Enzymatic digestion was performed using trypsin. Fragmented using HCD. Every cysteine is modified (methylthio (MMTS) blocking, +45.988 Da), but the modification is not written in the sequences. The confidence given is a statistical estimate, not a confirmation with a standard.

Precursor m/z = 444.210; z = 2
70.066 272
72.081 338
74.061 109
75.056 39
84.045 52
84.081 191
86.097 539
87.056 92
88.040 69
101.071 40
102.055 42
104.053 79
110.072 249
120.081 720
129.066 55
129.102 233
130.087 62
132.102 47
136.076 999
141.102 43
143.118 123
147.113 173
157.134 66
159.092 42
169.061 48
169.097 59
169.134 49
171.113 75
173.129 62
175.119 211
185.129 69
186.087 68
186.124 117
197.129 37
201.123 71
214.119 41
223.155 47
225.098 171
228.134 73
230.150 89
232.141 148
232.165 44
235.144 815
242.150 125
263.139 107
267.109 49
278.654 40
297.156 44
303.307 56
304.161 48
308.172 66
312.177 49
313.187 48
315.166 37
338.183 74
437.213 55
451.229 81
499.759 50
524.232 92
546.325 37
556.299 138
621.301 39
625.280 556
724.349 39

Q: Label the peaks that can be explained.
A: immonium V = 72.08, immonium T = 74.06, immonium L/I = 86.10, immonium Y = 136.08, int VT-CO = 173.13, y1 = 175.12, int VT = 201.12, a2 = 235.14, b2 = 263.14, y4 = 524.23, y5 = 625.28, y6 = 724.35

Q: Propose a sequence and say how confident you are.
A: YVTSCLR, highly likely, 90%

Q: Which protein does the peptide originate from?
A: Bromodomain-containing protein 4 (Brd4, Q9ESU6), residues 671 to 677.

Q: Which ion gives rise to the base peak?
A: Identity of m/z 136.076: immonium Y - the immonium ion of tyrosine.